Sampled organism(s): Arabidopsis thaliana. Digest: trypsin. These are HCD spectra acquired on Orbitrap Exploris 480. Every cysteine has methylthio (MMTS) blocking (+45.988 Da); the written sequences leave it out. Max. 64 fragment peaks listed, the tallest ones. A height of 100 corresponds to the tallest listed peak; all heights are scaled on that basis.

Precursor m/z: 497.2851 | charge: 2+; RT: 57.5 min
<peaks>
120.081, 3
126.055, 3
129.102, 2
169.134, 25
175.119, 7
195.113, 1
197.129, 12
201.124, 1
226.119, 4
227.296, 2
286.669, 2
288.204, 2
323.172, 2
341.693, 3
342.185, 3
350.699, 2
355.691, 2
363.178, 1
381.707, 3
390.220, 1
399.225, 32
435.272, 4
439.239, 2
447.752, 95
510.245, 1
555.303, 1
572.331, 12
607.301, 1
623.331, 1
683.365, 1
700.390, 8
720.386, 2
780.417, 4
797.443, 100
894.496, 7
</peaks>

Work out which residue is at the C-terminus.
R, arginine.

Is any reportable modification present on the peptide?
No.

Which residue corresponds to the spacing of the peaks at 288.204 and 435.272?
The gap is 147.068, which matches phenylalanine (F), residue mass 147.068.

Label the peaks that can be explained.
797.44 -> y6, 447.75 -> y7++, 399.23 -> y6++, 169.13 -> a2, 197.13 -> b2, 572.33 -> y4, 700.39 -> y5, 175.12 -> y1, 894.50 -> y7, 780.42 -> y6-NH3, 226.12 -> int. PQ, 435.27 -> y3, 342.19 -> y5-NH3++, 120.08 -> imm F, 720.39 -> int. PPQHFI, 439.24 -> y7-NH3++, 288.20 -> y2, 350.70 -> y5++, 286.67 -> y4++, 323.17 -> int. PPQ, 510.25 -> int. PQHF, 623.33 -> int. PQHFI, 363.18 -> int. PQH, 195.11 -> int. PP, 683.37 -> y5-NH3, 607.30 -> int. PPQHF, 555.30 -> y4-NH3

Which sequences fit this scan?
VPPQHFIR
Match confidence: 0.99

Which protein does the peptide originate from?
Dynamin-2A (DRP2A, Q9SE83), residues 490 to 497; the same sequence is also encoded elsewhere (other genes: 7).

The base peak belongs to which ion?
m/z 797.443 is labelled y6, which refers to the last 6 residues (PQHFIR), charge 1+.

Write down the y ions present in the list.
y1, y2, y3, y4, y5, y6 and y7.